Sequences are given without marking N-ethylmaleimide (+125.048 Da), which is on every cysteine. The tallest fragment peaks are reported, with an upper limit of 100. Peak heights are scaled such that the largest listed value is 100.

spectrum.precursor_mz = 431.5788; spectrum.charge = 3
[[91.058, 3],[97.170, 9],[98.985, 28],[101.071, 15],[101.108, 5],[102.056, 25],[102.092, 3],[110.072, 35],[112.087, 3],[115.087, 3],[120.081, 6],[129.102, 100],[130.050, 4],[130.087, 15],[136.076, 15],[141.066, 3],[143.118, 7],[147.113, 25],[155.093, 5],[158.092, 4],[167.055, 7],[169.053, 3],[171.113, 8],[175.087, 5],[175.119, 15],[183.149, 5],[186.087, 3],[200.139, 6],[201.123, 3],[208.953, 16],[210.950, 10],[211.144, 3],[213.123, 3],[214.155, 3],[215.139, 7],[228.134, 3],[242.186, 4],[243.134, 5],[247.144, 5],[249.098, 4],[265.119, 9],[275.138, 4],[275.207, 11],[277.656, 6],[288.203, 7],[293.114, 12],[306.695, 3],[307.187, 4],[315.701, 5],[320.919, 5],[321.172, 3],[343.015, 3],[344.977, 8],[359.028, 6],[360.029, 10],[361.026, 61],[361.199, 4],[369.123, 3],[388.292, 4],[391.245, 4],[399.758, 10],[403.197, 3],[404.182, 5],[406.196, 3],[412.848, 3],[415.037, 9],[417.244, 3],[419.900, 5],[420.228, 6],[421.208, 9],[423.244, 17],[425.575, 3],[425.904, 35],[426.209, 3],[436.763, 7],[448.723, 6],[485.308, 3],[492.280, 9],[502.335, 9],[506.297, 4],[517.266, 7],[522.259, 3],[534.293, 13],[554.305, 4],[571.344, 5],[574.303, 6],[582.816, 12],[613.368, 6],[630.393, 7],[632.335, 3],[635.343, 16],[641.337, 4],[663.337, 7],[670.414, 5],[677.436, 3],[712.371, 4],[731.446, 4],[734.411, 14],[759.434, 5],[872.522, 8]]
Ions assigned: Q immonium at 101.071; a1 at 101.108; E immonium at 102.056; y1-18 at 129.102; y1-17 at 130.087; Y immonium at 136.076; y1 at 147.113; b2-17 at 275.138; y2 at 275.207; y5-17(2+) at 307.187; y5(2+) at 315.701; y3 at 388.292; b3-18 at 403.197; b3-17 at 404.182; int(YEL) at 406.196; b3 at 421.208; prec-18(3+) at 425.575; prec-17(3+) at 425.904; y7(2+) at 436.763; y4-17 at 485.308; y8-18(2+) at 492.280; y4 at 502.335; a4 at 506.297; b4-17 at 517.266; b4 at 534.293; y9-17(2+) at 574.303; y9(2+) at 582.816; y5-17 at 613.368; y5 at 630.393; a5 at 635.343; b5 at 663.337; y6 at 759.434; y7 at 872.522
ID: KYELEQNIKK (prob. 99%)
Mass error: +0.7 ppm
Explained intensity: 46%
Bond coverage: 8 of 9
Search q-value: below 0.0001
Source protein: Structural maintenance of chromosomes protein 5 (SMC5, Q7YU66)
Protein positions: 320-329
Stretches of unproven order: Y2-E3

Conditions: The material is from Drosophila melanogaster. Peptides were produced with trypsin as the protease. Instrument and fragmentation method: Q Exactive Plus, HCD.